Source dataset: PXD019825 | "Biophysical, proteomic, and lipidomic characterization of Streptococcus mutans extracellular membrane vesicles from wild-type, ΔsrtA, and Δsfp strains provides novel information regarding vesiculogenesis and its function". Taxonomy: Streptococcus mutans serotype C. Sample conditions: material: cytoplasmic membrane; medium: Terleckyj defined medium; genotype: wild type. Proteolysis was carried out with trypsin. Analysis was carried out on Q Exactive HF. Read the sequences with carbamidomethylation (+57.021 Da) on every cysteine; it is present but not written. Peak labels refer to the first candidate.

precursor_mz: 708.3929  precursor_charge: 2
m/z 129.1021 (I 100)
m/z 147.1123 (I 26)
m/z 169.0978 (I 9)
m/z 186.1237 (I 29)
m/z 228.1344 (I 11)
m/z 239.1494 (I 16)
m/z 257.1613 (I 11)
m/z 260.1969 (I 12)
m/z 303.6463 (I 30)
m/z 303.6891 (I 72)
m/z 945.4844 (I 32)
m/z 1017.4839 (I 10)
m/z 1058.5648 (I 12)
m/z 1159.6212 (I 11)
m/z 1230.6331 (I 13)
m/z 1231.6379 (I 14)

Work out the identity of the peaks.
{"y1-18": 129.1021, "y1": 147.1123, "b2-17": 169.0978, "b2": 186.1237, "b3-18": 239.1494, "b3": 257.1613, "y2": 260.1969, "y8": 945.4844, "y9": 1058.5648, "y10": 1159.6212}

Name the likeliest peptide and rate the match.
GKATIEDAEQLLK
Confidence: 99%
Other contenders: none close